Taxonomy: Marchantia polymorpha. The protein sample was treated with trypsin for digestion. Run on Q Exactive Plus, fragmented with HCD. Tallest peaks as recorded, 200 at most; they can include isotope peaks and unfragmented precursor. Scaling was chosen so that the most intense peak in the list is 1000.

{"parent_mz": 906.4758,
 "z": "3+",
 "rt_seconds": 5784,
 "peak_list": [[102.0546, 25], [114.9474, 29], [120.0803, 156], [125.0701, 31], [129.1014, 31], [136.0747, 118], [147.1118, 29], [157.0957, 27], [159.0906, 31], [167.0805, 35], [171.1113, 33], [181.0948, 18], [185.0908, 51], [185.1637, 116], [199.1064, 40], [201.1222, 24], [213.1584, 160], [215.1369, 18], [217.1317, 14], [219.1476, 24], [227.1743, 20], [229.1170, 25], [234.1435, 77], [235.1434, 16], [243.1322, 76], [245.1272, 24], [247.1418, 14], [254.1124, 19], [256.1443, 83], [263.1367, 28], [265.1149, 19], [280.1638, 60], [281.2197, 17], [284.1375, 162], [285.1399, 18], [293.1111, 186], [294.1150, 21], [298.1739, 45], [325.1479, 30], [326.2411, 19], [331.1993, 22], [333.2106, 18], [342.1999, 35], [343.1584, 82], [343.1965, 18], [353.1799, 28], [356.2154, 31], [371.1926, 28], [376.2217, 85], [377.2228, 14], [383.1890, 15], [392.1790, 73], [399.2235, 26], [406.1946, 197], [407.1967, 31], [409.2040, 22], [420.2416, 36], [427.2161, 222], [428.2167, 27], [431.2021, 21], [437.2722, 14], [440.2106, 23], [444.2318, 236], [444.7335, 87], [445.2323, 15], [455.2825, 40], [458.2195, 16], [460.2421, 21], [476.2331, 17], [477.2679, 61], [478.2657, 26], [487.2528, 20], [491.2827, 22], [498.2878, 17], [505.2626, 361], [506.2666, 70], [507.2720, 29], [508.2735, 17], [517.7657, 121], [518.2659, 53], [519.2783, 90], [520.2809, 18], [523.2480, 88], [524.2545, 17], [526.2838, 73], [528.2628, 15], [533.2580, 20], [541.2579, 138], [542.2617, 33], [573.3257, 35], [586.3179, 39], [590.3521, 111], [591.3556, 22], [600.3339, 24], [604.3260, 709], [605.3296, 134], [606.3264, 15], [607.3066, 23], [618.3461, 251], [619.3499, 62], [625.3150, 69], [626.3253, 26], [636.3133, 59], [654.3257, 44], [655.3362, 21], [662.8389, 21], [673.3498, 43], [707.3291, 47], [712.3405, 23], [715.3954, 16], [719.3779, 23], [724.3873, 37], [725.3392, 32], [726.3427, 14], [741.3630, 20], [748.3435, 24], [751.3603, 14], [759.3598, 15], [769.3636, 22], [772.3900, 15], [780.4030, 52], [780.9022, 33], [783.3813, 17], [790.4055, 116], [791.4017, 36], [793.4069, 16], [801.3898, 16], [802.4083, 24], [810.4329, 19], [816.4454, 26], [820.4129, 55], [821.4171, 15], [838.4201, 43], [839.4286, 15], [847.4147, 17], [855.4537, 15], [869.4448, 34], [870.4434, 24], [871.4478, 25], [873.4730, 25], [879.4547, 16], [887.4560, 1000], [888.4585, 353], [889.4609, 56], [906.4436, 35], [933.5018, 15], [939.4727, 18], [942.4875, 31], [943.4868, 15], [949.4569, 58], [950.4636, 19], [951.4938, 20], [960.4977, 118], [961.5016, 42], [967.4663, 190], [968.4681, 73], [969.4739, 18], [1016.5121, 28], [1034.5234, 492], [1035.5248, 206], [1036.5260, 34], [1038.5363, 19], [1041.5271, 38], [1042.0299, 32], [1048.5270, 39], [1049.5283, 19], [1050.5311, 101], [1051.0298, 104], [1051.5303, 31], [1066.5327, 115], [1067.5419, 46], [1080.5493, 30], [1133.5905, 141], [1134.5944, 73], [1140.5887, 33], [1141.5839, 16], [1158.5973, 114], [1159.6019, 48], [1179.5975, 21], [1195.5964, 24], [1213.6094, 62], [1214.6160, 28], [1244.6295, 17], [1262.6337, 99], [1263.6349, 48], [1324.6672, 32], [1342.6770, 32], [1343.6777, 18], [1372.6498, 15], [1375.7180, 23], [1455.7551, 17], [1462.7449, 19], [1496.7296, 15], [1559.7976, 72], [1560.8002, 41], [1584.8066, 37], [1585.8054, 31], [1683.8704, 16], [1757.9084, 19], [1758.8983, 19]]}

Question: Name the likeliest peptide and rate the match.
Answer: LVYELPTGSPTPSLEVFPWPSSVSK
Probability: 99%

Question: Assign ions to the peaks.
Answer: 147.1118 is y1+, 234.1435 is y2+, 333.2106 is y3+, 420.2416 is y4+, 604.3260 is y6+, 790.4055 is y7+, 887.4560 is y8+, 444.2318 is y8++, 1034.5234 is y9+, 517.7657 is y9++, 1133.5905 is y10+, 1262.6337 is y11+, 1375.7180 is y12+, 1462.7449 is y13+, 1559.7976 is y14+, 780.4030 is y14++, 1757.9084 is y16+, 879.4547 is y16++, 1050.5311 is y20++, 213.1584 is b2+, 376.2217 is b3+, 505.2626 is b4+, 618.3461 is b5+, 715.3954 is b6+, 816.4454 is b7+, 873.4730 is b8+, 960.4977 is b9+, 1158.5973 is b11+, 1342.6770 is b13+, 1455.7551 is b14+, 1584.8066 is b15+, 1683.8704 is b16+, 129.1014 is y1-H2O+, 586.3179 is y6-H2O+, 772.3900 is y7-H2O+, 869.4448 is y8-H2O+, 1016.5121 is y9-H2O+, 1244.6295 is y11-H2O+, 1041.5271 is y20-H2O++, 487.2528 is b4-H2O+, 600.3339 is b5-H2O+, 855.4537 is b8-H2O+, 942.4875 is b9-H2O+, 1140.5887 is b11-H2O+, 1324.6672 is b13-H2O+, 185.1637 is a2+, 477.2679 is a4+, 590.3521 is a5+, 157.0957 is int SP-CO, 167.0805 is int SP-H2O, 171.1113 is int PT-CO, 181.0948 is int PT-H2O, 185.0908 is int SP, 199.1064 is int PT, 201.1222 is int SL, 215.1369 is int EL-CO, 217.1317 is int FP-CO, 219.1476 is int VF-CO, 229.1170 is int EV, 235.1434 is int VY-CO, 243.1322 is int EL, 245.1272 is int FP, 247.1418 is int VF, 256.1443 is int PW-CO, 263.1367 is int VY, 265.1149 is int YE-CO, 280.1638 is int PSL-H2O, 284.1375 is int PW, 293.1111 is int YE, 298.1739 is int PSL, 342.1999 is int LEV, 343.1584 is int PTGS, 371.1926 is int PSSV, 383.1890 is int SPTP, 392.1790 is int VYE, 399.2235 is int TPSL, 406.1946 is int YEL, 427.2161 is int PSLE, 431.2021 is int FPW, 440.2106 is int PTGSP, 458.2195 is int PSSVS, 526.2838 is int PSLEV, 541.2579 is int PTGSPT, 625.3150 is int PTPSLE, 673.3498 is int PSLEVF, 102.0546 is imm. E, 120.0803 is imm. F, 136.0747 is imm. Y, 159.0906 is imm. W, 285.1399 is int PW iso1, 294.1150 is int YE iso1, 377.2228 is b3+ iso1, 407.1967 is int YEL iso1, 428.2167 is int PSLE iso1, 444.7335 is y8++ iso1, 445.2323 is y8++ iso2, 506.2666 is b4+ iso1, 507.2720 is b4+ iso2, 508.2735 is b4+ iso3, 518.2659 is y9++ iso1, 542.2617 is int PTGSPT iso1, 591.3556 is a5+ iso1, 605.3296 is y6+ iso1, 619.3499 is b5+ iso1, 780.9022 is y14++ iso1, 791.4017 is y7+ iso1, 870.4434 is y8-H2O+ iso1, 871.4478 is y8-H2O+ iso2, 888.4585 is y8+ iso1, 889.4609 is y8+ iso2, 943.4868 is b9-H2O+ iso1, 961.5016 is b9+ iso1, 1035.5248 is y9+ iso1, 1036.5260 is y9+ iso2, 1042.0299 is y20-H2O++ iso1, 1051.0298 is y20++ iso1, 1051.5303 is y20++ iso2, 1134.5944 is y10+ iso1, 1141.5839 is b11-H2O+ iso1, 1159.6019 is b11+ iso1, 1263.6349 is y11+ iso1, 1343.6777 is b13+ iso1, 1560.8002 is y14+ iso1, 1585.8054 is b15+ iso1, 1758.8983 is y16+ iso1

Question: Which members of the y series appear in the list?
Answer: y1, y2, y3, y4, y6, y7, y8, y9, y10, y11, y12, y13, y14, y16 and y20.

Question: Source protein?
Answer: Phthiocerol/phthiodiolone dimycocerosyl transferase C-terminal domain-containing protein (AXG93_1080s1000, A0A176W3S9), residues 67 to 91.